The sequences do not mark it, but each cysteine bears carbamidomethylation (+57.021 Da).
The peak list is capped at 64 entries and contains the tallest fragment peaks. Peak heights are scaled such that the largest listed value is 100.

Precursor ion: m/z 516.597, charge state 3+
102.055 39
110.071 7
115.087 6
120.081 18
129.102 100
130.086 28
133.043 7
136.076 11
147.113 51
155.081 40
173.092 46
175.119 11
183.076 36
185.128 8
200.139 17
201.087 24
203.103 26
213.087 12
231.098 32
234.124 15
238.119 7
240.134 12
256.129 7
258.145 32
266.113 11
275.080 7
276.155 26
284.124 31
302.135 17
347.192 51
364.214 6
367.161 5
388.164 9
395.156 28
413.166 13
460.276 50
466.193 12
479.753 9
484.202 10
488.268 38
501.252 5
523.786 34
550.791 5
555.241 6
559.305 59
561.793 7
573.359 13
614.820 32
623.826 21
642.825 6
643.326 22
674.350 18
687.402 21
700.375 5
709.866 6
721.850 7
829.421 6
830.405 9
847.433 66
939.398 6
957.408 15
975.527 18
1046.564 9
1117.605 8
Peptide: EATEAAKCNLLAEK [firm]
Mods: only the fixed ones; Formula: C64H110N18O24S; Calculated mass: 1546.7661 Da; Share of listed intensity explained: 81%; Source protein: Alpha-2-HS-glycoprotein (AHSG, P02765); Position in protein: 212-225; Species: Homo sapiens; Measured neutral mass: 1546.769 Da; Residues whose order the peaks leave open: none
Peak assignments:
y1 +K: 147.113
y2 +E: 276.155
y3 +A: 347.192
y4 +L: 460.276
y5 +L: 573.359
y6 +N: 687.402
y7 +C: 847.433
y8 +K: 975.527
y8++: 488.268
y9 +A: 1046.564
y9++: 523.786
y10 +A: 1117.605
y10++: 559.305
y11++ +E: 623.826
y12++ +T: 674.350
y13++ +A: 709.866
b2 +EA: 201.087
b3 +T: 302.135
y1-H2O: 129.102
y1-NH3: 130.086
y2-H2O: 258.145
y7-H2O: 829.421
y7-NH3: 830.405
y8-NH3++: 479.753
y10-NH3++: 550.791
y11-H2O++: 614.820
b2-H2O: 183.076
b3-H2O: 284.124
b4-H2O: 413.166
b5-H2O: 484.202
b6-H2O: 555.241
b9-H2O: 957.408
a1: 102.055
a2: 173.092
internal LA: 185.128
internal AK: 200.139
internal TE-CO: 203.103
internal TE-H2O: 213.087
internal TE: 231.098
internal CN: 275.080
internal CNL: 388.164
internal CNLL: 501.252
imm. C(cam): 133.043

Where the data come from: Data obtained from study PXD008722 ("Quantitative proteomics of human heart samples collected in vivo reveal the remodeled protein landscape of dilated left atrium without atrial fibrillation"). Species: Homo sapiens. Sample details: material: right atrium biopsy; clinical group: mitral valve regurgitation; fraction: 6. Proteins were proteolysed with trypsin. Note that the data were acquired on Q Exactive with HCD fragmentation.